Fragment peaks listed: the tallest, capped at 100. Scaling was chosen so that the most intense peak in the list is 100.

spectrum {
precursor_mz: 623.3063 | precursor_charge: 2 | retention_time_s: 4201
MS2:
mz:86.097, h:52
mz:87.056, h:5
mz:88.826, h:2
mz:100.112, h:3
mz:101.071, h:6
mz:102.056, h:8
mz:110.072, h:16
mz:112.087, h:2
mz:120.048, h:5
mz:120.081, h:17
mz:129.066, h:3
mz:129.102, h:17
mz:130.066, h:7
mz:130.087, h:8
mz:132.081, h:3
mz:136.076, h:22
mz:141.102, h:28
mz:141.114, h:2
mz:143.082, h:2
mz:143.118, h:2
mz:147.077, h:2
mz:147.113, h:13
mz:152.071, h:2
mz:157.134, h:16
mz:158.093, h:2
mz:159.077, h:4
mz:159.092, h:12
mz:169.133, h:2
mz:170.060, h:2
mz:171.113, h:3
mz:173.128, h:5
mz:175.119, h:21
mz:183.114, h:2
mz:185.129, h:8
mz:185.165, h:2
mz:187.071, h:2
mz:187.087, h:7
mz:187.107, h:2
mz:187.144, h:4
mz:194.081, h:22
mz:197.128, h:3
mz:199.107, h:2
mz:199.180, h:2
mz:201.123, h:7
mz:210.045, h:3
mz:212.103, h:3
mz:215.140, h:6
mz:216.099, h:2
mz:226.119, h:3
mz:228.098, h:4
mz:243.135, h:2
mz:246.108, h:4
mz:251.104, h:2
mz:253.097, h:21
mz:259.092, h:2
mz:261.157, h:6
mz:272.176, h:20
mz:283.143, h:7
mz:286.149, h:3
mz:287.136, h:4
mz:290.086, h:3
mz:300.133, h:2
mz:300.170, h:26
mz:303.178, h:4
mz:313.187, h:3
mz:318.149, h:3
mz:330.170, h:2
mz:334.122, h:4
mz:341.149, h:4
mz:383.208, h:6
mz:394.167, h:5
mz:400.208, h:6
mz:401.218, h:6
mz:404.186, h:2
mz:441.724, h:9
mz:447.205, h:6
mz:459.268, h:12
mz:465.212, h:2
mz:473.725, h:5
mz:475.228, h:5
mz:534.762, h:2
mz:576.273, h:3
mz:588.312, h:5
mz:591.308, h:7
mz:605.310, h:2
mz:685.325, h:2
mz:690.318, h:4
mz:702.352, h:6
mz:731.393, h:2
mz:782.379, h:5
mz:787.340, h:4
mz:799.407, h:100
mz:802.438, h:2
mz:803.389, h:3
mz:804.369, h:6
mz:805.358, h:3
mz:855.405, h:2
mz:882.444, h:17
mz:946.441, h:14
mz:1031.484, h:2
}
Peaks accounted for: 799.407: y7 | 86.097: imm L/I | 300.170: b2 | 175.119: y1 | 272.176: a2 | 882.444: y8-CH4SO | 946.441: y8 | 159.092: imm W | 459.268: y4 | 441.724: y8-CH4SO 2+ | 102.056: imm E | 591.308: prec-CH4SO 2+ | 447.205: b3 | 400.208: y7 2+ | 101.071: imm Q | 383.208: b3-CH4SO | 702.352: y6 | 782.379: y7-NH3 | 87.056: imm N | 588.312: y5 | 473.725: y8 2+ | 159.077: int EG-CO | 334.122: int WM(+15.99) | 787.340: b6 | 303.178: y2 | 341.149: int PNE | 286.149: y2-NH3 | 212.103: int PN | 465.212: y8-NH3 2+ | 112.087: imm R-NH3 | 187.071: int EG | 158.093: y1-NH3 | 685.325: y6-NH3
Candidate: IWM(+15.99)PNEGVQR [99%]
Modifications: oxidation on M3; Formula: C54H84N16O16S; Share of listed intensity explained: 51%; Backbone bonds with an ion: 7 of 9; Protein: Glutamate carboxypeptidase 2 homolog (gcp-2.1, P91406); Location: 256-265; Precursor neutral mass: 1244.598 Da

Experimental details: The study's record names Caenorhabditis elegans and Homo sapiens. Enzyme used for proteolysis: trypsin. The mass spectrometer used was Q Exactive HF, with HCD as the fragmentation method.